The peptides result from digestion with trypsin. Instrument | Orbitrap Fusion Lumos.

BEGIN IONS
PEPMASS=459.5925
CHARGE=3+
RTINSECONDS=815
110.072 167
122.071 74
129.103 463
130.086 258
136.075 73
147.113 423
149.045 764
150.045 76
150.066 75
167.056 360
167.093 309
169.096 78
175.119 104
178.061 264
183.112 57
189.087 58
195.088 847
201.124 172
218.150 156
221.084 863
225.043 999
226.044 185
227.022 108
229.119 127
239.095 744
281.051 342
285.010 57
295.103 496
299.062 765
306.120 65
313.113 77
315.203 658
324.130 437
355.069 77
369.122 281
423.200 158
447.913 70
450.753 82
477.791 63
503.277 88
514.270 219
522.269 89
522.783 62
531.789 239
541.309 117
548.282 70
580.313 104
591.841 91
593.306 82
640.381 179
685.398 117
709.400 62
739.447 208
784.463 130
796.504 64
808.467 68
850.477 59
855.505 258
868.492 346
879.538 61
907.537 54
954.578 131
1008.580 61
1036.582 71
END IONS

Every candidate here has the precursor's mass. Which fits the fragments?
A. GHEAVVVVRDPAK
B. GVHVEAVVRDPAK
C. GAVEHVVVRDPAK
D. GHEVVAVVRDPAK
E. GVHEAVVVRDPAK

It's D: GHEVVAVVRDPAK. Matched ions (b and y): 11 for A, 10 for B, 8 for C, 16 for D and 11 for E.

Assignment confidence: 99%
Interpreted peaks:
  110.072 imm. H
  129.103 y1-H2O
  130.086 y1-NH3
  147.113 y1
  167.093 a2
  195.088 b2
  201.124 y2-NH3
  218.150 y2
  306.120 b3-H2O
  315.203 y3
  324.130 b3
  423.200 b4
  477.791 y9²⁺
  522.269 b5
  522.783 b10-H2O²⁺
  531.789 b10²⁺
  580.313 b11²⁺
  591.841 y11²⁺
  593.306 b6
  685.398 y6
  784.463 y7
  855.505 y8
  954.578 y9